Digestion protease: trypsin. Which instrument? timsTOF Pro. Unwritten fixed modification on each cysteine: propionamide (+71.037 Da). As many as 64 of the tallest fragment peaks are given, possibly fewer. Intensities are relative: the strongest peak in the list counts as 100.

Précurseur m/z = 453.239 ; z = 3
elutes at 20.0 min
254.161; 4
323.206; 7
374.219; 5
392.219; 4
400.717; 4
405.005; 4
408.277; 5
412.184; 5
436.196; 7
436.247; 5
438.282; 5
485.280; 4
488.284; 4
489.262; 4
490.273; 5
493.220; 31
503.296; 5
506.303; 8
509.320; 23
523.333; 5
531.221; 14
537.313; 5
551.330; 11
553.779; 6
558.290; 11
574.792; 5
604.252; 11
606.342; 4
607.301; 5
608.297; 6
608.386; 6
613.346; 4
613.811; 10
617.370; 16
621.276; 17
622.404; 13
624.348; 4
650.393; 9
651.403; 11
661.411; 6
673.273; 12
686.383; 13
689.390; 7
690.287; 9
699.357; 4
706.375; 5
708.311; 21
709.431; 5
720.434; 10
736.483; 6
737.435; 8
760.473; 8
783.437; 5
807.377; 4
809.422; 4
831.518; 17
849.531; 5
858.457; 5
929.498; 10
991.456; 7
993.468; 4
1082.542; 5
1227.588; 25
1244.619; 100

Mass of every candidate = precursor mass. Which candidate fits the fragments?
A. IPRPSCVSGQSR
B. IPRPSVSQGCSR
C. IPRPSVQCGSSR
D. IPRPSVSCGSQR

Chosen: B (IPRPSVSQGCSR). b and y ions with a match: 4 for A, 10 for B, 6 for C and 8 for D.

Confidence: 99%
What each peak is:
| m/z | ion |
|---|---|
| 254.161 | int. PR |
| 436.196 | y3 |
| 493.220 | y4 |
| 523.333 | a5 |
| 537.313 | int. PRPSV |
| 551.330 | b5 |
| 604.252 | y5-NH3 |
| 613.811 | y11-H2O++ |
| 621.276 | y5 |
| 622.404 | a6 |
| 624.348 | int. PRPSVS |
| 650.393 | b6 |
| 690.287 | y6-H2O |
| 708.311 | y6 |
| 709.431 | a7 |
| 737.435 | b7 |
| 807.377 | y7 |
| 991.456 | y9 |
| 1227.588 | y11-NH3 |
| 1244.619 | y11 |